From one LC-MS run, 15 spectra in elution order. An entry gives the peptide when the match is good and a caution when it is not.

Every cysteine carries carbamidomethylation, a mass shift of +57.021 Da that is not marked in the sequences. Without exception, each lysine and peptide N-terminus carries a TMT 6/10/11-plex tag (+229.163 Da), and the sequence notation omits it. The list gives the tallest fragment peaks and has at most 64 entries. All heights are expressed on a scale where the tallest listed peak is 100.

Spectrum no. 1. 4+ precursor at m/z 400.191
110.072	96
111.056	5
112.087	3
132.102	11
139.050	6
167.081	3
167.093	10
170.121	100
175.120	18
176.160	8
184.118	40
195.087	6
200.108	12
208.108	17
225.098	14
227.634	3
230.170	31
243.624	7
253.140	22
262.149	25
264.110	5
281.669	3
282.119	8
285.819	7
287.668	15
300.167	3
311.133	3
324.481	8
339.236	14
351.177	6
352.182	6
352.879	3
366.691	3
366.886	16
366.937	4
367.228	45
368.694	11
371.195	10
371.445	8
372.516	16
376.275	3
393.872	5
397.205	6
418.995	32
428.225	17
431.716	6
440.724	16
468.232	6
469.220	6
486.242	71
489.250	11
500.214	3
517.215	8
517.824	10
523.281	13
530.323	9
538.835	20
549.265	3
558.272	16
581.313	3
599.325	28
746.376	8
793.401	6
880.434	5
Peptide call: HSS(+79.97)PSGHLSHSR
Assignment confidence: good
Close rivals: HS(+79.97)SPSGHLSHSR (speculative)
Positional isomers that this scan does not fully resolve.
PTMs: phosphorylation on S3
Protein's organism: Mus musculus
Assigned peaks for the leading candidate: {"110.072": "immonium H", "486.242": "y4", "367.228": "b1", "184.118": "b1^2+", "230.170": "whole tag", "599.325": "y5", "262.149": "y2", "175.120": "y1", "440.724": "y8^2+", "225.098": "internal SH", "339.236": "a1", "523.281": "b3-H3PO4", "200.108": "y3^2+", "368.694": "y6^2+", "489.250": "y9^2+", "167.093": "internal GH-CO", "282.119": "internal SGH", "243.624": "y4^2+", "468.232": "y4-H2O", "397.205": "y7^2+", "469.220": "y4-NH3", "195.087": "internal GH", "793.401": "y7", "431.716": "y8-H2O^2+", "264.110": "internal SGH-H2O", "880.434": "y8", "311.133": "b3^2+", "581.313": "y5-H2O", "300.167": "y5^2+", "227.634": "b2^2+", "112.087": "immonium R-NH3", "500.214": "b7^2+"}

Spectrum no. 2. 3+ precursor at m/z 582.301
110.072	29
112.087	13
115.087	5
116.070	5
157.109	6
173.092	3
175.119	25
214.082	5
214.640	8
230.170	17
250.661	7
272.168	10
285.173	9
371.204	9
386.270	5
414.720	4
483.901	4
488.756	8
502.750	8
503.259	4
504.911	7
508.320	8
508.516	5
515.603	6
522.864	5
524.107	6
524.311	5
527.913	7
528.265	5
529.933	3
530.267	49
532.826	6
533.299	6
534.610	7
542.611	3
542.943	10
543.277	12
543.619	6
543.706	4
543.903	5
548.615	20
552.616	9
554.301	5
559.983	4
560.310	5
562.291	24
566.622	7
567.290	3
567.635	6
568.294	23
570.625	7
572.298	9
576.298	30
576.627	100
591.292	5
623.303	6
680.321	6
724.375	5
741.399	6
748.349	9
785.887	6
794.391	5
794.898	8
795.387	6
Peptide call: RLS(+79.97)SQS(+79.97)VIGRPR
Assignment confidence: speculative
Close rivals: RLSS(+79.97)QS(+79.97)VIGRPR (speculative); RLS(+79.97)S(+79.97)QSVIGRPR (speculative)
Positional isomers that this scan does not fully resolve.
Assigned peaks for the leading candidate: {"576.627": "parent-NH3^3+", "576.298": "parent-H2O^3+", "175.119": "y1", "230.170": "whole tag", "112.087": "immonium R-NH3", "272.168": "y2", "214.640": "y3^2+", "785.887": "b11^2+", "157.109": "y1-H2O", "680.321": "y11^2+", "386.270": "b1"}

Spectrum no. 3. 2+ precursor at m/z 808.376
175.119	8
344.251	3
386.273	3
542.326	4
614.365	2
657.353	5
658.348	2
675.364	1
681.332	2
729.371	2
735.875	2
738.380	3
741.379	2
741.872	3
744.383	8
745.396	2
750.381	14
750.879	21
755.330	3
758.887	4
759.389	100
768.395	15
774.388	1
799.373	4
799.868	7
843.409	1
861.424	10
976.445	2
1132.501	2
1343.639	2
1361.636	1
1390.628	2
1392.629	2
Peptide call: RSS(+79.97)DSCPATAVR
Assignment confidence: tentative
Close rivals: RS(+79.97)SDSCPATAVR (tentative)
Positional isomers that this scan does not fully resolve.
Protein's organism: Mus musculus
Assigned peaks for the leading candidate: {"759.389": "parent-H3PO4^2+", "861.424": "y8", "744.383": "b5-H3PO4", "175.119": "y1", "799.868": "parent-NH3^2+", "657.353": "b4-H3PO4", "799.373": "parent-H2O^2+", "542.326": "b3-H3PO4", "755.330": "b4", "386.273": "b1", "614.365": "y6", "1132.501": "y11-H3PO4", "976.445": "y9", "1343.639": "b11-H3PO4", "774.388": "y7", "843.409": "y8-H2O"}

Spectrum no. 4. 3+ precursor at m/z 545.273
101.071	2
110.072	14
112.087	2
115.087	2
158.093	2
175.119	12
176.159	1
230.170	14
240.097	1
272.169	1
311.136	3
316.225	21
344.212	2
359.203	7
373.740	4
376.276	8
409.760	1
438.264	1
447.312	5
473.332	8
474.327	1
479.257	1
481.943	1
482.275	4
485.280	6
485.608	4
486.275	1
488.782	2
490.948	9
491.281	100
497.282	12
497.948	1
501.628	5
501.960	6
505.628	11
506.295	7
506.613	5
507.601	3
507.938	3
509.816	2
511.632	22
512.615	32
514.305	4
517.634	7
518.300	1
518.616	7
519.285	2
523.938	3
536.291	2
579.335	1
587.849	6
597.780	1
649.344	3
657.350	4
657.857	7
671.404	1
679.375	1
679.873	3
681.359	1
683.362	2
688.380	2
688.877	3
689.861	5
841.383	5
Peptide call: NM(+15.99)S(+79.97)TEDVKR
Assignment confidence: good
Close rivals: NM(+15.99)ST(+79.97)EDVKR (speculative)
Positional isomers that this scan does not fully resolve.
PTMs: oxidation on M2 and phosphorylation on S3
Protein's organism: Mus musculus
Assigned peaks for the leading candidate: {"512.615": "parent-H3PO4^3+", "316.225": "y3^2+", "230.170": "whole tag", "175.119": "y1", "373.740": "y4^2+", "523.938": "parent-CH4SO^3+", "488.782": "y6^2+", "344.212": "b1", "158.093": "y1-NH3", "112.087": "immonium R-NH3", "681.359": "b8-H3PO4^2+", "438.264": "y5^2+"}

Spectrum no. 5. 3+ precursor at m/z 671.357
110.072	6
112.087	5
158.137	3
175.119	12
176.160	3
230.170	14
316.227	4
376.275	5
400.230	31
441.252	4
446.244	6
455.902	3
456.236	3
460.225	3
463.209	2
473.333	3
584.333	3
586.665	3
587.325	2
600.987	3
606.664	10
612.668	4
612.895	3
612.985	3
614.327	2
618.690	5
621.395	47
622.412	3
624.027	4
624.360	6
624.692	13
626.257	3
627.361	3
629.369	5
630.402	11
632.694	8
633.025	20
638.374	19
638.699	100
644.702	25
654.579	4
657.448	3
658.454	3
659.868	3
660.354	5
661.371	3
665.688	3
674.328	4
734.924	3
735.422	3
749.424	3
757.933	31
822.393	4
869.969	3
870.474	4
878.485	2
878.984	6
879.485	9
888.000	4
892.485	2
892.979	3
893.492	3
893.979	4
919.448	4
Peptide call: TDKTEERLT(+79.97)PGAR
Assignment confidence: good
PTMs: phosphorylation on T9
Protein's organism: Mus musculus
Assigned peaks: {"638.699": "parent-H3PO4^3+", "757.933": "b9-H3PO4^2+", "400.230": "y4", "230.170": "whole tag", "175.119": "y1", "446.244": "b2", "112.087": "immonium R-NH3", "441.252": "y8-H3PO4^2+", "870.474": "b12-H3PO4^2+", "735.422": "y11-H3PO4^2+ M+1", "659.868": "b7^2+", "665.688": "parent-NH3^3+", "734.924": "y11-H3PO4^2+"}

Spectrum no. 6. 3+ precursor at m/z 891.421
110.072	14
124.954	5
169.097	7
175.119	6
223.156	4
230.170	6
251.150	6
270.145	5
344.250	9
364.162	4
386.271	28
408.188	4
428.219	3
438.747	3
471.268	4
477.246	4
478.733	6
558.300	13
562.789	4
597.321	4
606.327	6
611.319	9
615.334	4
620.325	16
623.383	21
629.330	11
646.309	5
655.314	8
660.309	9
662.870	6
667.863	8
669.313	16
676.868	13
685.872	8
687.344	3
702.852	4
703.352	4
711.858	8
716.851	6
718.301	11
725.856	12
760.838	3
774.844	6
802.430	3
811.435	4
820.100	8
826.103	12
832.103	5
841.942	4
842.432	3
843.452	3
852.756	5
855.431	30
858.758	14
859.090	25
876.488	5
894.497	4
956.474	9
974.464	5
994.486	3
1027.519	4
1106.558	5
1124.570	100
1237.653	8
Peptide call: RPAS(+79.97)PSS(+79.97)PEHLPATPAESPAQR
Assignment confidence: fair
Close rivals: RPAS(+79.97)PS(+79.97)SPEHLPATPAESPAQR (speculative)
Positional isomers that this scan does not fully resolve.
Protein's organism: Mus musculus
Assigned peaks for the leading candidate: {"1124.570": "y11", "855.431": "y8", "386.271": "b1", "859.090": "parent-H3PO4^3+ M+1", "623.383": "b4-H3PO4", "669.313": "b10-H3PO4^2+", "110.072": "immonium H", "858.758": "parent-H3PO4^3+", "558.300": "y5", "725.856": "b11-H3PO4^2+", "718.301": "b10^2+", "956.474": "y9", "1237.653": "y12", "169.097": "internal PA", "230.170": "whole tag", "175.119": "y1", "251.150": "internal HL", "774.844": "b11^2+", "270.145": "internal PAT", "974.464": "b7-H3PO4", "1106.558": "y11-H2O", "562.789": "y11^2+", "1027.519": "y10", "223.156": "internal HL-CO", "364.162": "internal PEH", "477.246": "internal PEHL", "703.352": "b4-H2O", "471.268": "y4", "687.344": "y6", "428.219": "y8^2+"}

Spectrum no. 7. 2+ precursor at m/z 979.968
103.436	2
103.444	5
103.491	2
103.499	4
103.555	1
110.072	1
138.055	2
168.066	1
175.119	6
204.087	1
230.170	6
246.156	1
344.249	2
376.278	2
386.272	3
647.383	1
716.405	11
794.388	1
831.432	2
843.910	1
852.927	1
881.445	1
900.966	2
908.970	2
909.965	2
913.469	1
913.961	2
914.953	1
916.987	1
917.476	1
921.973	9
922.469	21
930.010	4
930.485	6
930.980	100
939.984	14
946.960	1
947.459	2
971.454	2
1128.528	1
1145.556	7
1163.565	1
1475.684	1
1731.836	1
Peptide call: RFNS(+79.97)ANEDNVTQVR
Assignment confidence: firm
PTMs: phosphorylation on S4
Protein's organism: Mus musculus
Assigned peaks: {"930.980": "parent-H3PO4^2+", "716.405": "y6", "1145.556": "y10", "175.119": "y1", "230.170": "whole tag", "386.272": "b1", "971.454": "parent-NH3^2+", "831.432": "y7", "647.383": "b3", "1475.684": "y13-H3PO4", "1128.528": "y10-NH3", "794.388": "b12-H3PO4^2+"}

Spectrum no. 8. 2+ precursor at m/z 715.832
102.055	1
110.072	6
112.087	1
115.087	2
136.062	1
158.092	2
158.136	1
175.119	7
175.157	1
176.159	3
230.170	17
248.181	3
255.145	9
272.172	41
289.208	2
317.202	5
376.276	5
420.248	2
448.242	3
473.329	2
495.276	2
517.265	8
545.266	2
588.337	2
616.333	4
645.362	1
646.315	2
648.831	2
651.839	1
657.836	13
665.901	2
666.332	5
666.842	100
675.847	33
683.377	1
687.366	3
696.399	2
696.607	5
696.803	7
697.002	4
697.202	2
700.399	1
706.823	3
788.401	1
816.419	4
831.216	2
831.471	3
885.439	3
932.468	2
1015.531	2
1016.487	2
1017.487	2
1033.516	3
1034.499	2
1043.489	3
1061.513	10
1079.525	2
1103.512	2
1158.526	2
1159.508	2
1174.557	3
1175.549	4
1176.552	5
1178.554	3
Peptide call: SMS(+79.97)VATGSEPR
Assignment confidence: firm
PTMs: phosphorylation on S3
Protein's organism: Mus musculus
Assigned peaks: {"666.842": "parent-H3PO4^2+", "272.172": "y2", "230.170": "whole tag", "1061.513": "b9-H3PO4", "255.145": "y2-NH3", "517.265": "b3-H3PO4", "175.119": "y1", "317.202": "b1", "816.419": "y8", "616.333": "b4-H3PO4", "448.242": "b2", "885.439": "y9-H3PO4", "687.366": "b5-H3PO4", "706.823": "parent-H2O^2+", "646.315": "y6", "545.266": "y5", "1017.487": "y10-H3PO4 M+1", "158.092": "y1-NH3", "1016.487": "y10-H3PO4", "420.248": "a2", "932.468": "b8-H3PO4", "289.208": "a1", "112.087": "immonium R-NH3", "102.055": "immonium E"}

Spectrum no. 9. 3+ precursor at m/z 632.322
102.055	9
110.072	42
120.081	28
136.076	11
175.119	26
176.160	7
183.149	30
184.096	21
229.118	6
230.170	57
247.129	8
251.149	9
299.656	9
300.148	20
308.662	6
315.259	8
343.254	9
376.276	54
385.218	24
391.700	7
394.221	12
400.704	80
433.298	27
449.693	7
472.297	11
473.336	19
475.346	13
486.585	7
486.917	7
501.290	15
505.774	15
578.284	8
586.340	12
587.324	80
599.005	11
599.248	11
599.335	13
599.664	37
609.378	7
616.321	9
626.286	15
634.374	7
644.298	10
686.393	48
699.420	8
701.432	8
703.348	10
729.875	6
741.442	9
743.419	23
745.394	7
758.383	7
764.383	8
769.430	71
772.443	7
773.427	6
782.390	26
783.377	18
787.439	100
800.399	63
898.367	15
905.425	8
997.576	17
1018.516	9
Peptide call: IEDVTPIPSDS(+79.97)TRR
Assignment confidence: tentative
Close rivals: IEDVTPIPSDST(+79.97)RR (speculative)
Positional isomers that this scan does not fully resolve.
Protein's organism: Mus musculus
Assigned peaks for the leading candidate: {"787.439": "b5", "400.704": "y7-H3PO4^2+", "587.324": "b3", "769.430": "b5-H2O", "800.399": "y7-H3PO4", "230.170": "whole tag", "686.393": "b4", "599.664": "parent-H3PO4^3+", "175.119": "y1", "997.576": "b7", "501.290": "y4-H3PO4", "505.774": "y9-H3PO4^2+", "472.297": "b2", "703.348": "y6-H3PO4", "251.149": "y4-H3PO4^2+", "343.254": "b1", "102.055": "immonium E", "616.321": "y5-H3PO4", "315.259": "a1", "449.693": "y7^2+", "308.662": "y5-H3PO4^2+"}

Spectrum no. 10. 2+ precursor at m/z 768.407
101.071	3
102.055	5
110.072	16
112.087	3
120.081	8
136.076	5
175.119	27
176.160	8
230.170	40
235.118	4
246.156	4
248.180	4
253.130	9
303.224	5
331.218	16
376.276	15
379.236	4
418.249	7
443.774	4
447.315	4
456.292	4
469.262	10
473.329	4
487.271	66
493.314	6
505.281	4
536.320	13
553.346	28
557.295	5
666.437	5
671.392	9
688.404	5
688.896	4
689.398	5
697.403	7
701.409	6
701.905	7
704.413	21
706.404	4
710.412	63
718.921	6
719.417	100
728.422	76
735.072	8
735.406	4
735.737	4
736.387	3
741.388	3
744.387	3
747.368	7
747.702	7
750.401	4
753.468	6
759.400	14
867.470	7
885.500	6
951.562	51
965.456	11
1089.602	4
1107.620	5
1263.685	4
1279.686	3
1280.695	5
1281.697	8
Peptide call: TSS(+79.97)PTSLPPLAR
Assignment confidence: firm
PTMs: phosphorylation on S3
Protein's organism: Mus musculus
Assigned peaks: {"719.417": "parent-H3PO4^2+", "487.271": "b3-H3PO4", "951.562": "y9", "230.170": "whole tag", "553.346": "y5", "175.119": "y1", "331.218": "b1", "759.400": "parent-H2O^2+", "536.320": "y5-NH3", "965.456": "b7-H2O", "418.249": "b2", "753.468": "y7", "1107.620": "y11-H3PO4", "303.224": "a1", "379.236": "internal PPLA", "246.156": "y2", "456.292": "y4", "112.087": "immonium R-NH3"}

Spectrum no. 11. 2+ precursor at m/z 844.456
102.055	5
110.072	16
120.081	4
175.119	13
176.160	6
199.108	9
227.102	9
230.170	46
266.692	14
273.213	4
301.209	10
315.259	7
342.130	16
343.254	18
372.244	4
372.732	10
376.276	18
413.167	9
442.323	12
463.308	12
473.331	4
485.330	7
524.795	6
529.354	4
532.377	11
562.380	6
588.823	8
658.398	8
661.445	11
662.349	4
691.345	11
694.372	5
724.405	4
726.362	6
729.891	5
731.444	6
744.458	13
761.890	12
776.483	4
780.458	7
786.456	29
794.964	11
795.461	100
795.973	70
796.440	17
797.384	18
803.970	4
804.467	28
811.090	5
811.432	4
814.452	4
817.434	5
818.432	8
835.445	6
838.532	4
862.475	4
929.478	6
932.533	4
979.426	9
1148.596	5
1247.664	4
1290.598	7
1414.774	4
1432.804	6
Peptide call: LVSESS(+79.97)DVVSK
Assignment confidence: tentative
Close rivals: LVSES(+79.97)SDVVSK (tentative)
Positional isomers that this scan does not fully resolve.
Protein's organism: Mus musculus
Assigned peaks for the leading candidate: {"795.461": "parent-H3PO4^2+", "230.170": "whole tag", "343.254": "b1", "376.276": "y1", "442.323": "b2", "463.308": "y2", "661.445": "y4", "658.398": "b4", "315.259": "a1", "929.478": "b7-H3PO4", "562.380": "y3", "835.445": "parent-H2O^2+", "1148.596": "y9-H3PO4", "102.055": "immonium E", "932.533": "y7-H3PO4", "1247.664": "y10-H3PO4", "814.452": "b6-H3PO4", "529.354": "b3"}

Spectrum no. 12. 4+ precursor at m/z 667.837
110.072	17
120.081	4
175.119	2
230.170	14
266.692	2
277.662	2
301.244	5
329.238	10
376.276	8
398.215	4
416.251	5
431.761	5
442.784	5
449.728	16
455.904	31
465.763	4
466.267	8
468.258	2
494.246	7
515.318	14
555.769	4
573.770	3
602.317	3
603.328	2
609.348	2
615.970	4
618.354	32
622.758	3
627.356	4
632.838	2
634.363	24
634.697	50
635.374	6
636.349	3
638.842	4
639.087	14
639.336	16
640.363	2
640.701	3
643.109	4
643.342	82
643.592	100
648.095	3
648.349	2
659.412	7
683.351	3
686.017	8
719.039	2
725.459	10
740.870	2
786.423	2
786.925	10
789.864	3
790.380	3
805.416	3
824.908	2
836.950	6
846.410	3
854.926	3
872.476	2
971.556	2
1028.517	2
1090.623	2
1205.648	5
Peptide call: WVPLHLDDVRPDSQERPGS(+79.97)R
Assignment confidence: fair
Close rivals: WVPLHLDDVRPDS(+79.97)QERPGSR (speculative)
Positional isomers that this scan does not fully resolve.
Protein's organism: Mus musculus
Assigned peaks for the leading candidate: {"643.592": "parent-H3PO4^4+ M+1", "643.342": "parent-H3PO4^4+", "110.072": "immonium H", "449.728": "y8-H3PO4^2+", "230.170": "whole tag", "515.318": "b2", "725.459": "b4", "836.950": "b12^2+", "416.251": "b1", "1205.648": "b8", "431.761": "b5^2+", "398.215": "y4-H3PO4", "555.769": "y10-H3PO4^2+", "683.351": "y6-H3PO4", "789.864": "y13^2+", "854.926": "y15-H3PO4^2+", "175.119": "y1", "1028.517": "y18-H3PO4^2+", "603.328": "b8^2+", "277.662": "y5-H3PO4^2+", "468.258": "internal DVRP", "1090.623": "b7", "740.870": "y13-H3PO4^2+"}

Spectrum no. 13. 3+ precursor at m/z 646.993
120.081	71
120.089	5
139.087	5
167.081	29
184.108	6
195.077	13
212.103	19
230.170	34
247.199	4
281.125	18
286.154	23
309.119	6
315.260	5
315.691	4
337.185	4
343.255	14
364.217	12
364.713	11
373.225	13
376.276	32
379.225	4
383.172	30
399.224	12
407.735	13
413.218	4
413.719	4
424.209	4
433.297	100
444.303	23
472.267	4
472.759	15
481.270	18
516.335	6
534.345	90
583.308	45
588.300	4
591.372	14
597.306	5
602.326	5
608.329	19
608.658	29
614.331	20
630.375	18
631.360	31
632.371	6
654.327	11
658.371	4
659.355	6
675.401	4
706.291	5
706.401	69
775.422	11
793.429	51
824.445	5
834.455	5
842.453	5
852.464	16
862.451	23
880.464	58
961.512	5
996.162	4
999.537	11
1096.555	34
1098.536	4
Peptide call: LTFDSSFS(+79.97)PNTGK
Assignment confidence: firm
PTMs: phosphorylation on S8
Protein's organism: Mus musculus
Assigned peaks: {"433.297": "y2", "534.345": "y3", "120.081": "immonium F", "706.401": "b4", "880.464": "b6", "793.429": "b5", "1096.555": "b8-H3PO4", "230.170": "whole tag", "376.276": "y1", "631.360": "y4-NH3", "444.303": "b2", "862.451": "b6-H2O", "614.331": "parent-H3PO4^3+", "212.103": "internal PN", "481.270": "y7-H3PO4^2+", "630.375": "y4-H2O", "852.464": "a6", "343.255": "b1", "591.372": "b3", "373.225": "y5^2+", "407.735": "y6-H3PO4^2+", "364.217": "y5-H2O^2+", "364.713": "y5-NH3^2+", "775.422": "b5-H2O", "516.335": "y3-H2O", "184.108": "internal PN-CO", "315.260": "a1", "315.691": "y4-H2O^2+"}

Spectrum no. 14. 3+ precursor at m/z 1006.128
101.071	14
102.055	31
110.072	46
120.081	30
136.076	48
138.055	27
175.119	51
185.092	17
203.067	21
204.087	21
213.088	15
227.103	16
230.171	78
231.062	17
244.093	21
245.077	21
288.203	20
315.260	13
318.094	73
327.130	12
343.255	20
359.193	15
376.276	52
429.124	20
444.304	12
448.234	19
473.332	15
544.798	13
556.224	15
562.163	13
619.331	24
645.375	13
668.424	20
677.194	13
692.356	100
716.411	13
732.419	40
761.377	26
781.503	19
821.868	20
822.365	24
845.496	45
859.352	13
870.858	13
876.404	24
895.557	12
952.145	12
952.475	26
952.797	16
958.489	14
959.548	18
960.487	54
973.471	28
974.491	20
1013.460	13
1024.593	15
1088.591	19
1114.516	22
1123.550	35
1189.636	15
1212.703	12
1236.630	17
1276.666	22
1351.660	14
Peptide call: LM(+15.99)ELLNETSPSSQETHDS(+79.97)PFCLR
Assignment confidence: firm
PTMs: oxidation on M2 and phosphorylation on S18
Assigned peaks: {"692.356": "y5", "230.171": "whole tag", "175.119": "y1", "110.072": "immonium H", "845.496": "b5", "732.419": "b4", "102.055": "immonium E", "120.081": "immonium F", "973.471": "parent-H3PO4^3+", "761.377": "y6-H3PO4", "822.365": "y14-H3PO4^2+ M+1", "876.404": "y7-H3PO4", "619.331": "b3", "1276.666": "b9", "1114.516": "y9-H3PO4", "244.093": "internal NE", "343.255": "b1", "821.868": "y14-H3PO4^2+", "288.203": "y2", "1088.591": "b7", "781.503": "b5-CH4SO", "448.234": "y3", "959.548": "b6", "185.092": "internal SP", "1189.636": "b8", "556.224": "y8^2+", "1024.593": "b7-CH4SO", "101.071": "immonium Q", "870.858": "y14^2+", "859.352": "y6", "315.260": "a1", "1013.460": "y8-H3PO4"}

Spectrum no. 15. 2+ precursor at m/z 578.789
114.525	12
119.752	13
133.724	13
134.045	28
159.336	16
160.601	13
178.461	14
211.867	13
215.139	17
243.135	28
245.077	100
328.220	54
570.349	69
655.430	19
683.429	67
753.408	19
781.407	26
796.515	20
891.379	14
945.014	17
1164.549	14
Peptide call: ALSS(+79.97)ILED
Assignment confidence: tentative
Close rivals: ALS(+79.97)SILED (tentative)
Positional isomers that this scan does not fully resolve.
Protein's organism: Mus musculus
Assigned peaks for the leading candidate: {"245.077": "y2-H2O", "570.349": "b4-H3PO4", "683.429": "b5-H3PO4", "243.135": "internal LE", "134.045": "y1", "781.407": "b5", "796.515": "b6-H3PO4", "753.408": "a5", "215.139": "internal LE-CO"}

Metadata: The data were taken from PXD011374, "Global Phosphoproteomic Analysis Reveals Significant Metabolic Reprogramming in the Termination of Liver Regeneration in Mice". Taxon: Mus musculus. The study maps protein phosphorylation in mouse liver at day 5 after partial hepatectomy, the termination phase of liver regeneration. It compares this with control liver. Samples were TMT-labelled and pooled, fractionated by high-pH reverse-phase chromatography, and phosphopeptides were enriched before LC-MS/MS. Sample conditions: material: liver; extract: phosphopeptides (IMAC enrichment). Peptides were produced with trypsin as the protease. The peptide ions were fragmented by HCD; the mass spectrometer was Q Exactive Plus.